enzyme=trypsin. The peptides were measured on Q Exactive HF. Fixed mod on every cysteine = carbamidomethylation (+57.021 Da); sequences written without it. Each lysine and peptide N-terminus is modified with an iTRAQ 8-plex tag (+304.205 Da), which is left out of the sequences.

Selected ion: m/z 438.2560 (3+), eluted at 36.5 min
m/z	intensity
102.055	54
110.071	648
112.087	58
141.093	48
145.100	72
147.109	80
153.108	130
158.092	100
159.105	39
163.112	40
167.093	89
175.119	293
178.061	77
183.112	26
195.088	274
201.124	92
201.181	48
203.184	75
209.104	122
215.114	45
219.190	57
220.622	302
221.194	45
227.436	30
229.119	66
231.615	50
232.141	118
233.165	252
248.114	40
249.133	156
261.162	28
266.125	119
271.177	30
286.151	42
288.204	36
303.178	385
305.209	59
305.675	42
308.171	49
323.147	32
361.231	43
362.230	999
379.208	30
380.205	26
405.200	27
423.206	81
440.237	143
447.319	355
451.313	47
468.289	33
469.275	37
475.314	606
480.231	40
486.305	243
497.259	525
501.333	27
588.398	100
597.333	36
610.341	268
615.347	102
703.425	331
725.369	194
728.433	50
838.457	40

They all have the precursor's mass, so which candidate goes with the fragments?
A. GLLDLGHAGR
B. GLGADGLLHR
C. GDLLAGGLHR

Choice A (GLLDLGHAGR).

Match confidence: very strong
Assigned peaks: 110.071 [imm. H], 112.087 [imm. R-NH3], 158.092 [y1-NH3], 167.093 [GH-CO internal], 175.119 [y1], 195.088 [GH internal], 201.124 [LD-CO internal], 209.104 [HA internal], 215.114 [y2-NH3], 220.622 [y4²⁺], 229.119 [LD internal], 232.141 [y2], 249.133 [y5²⁺], 266.125 [GHA internal], 286.151 [y3-NH3], 303.178 [y3], 305.675 [y6²⁺], 308.171 [LGH internal], 323.147 [GHAG internal], 362.230 [b1], 379.208 [LGHA internal], 423.206 [y4-NH3], 440.237 [y4], 447.319 [a2], 475.314 [b2], 480.231 [y5-NH3], 497.259 [y5], 588.398 [b3], 610.341 [y6], 703.425 [b4], 725.369 [y7], 838.457 [y8]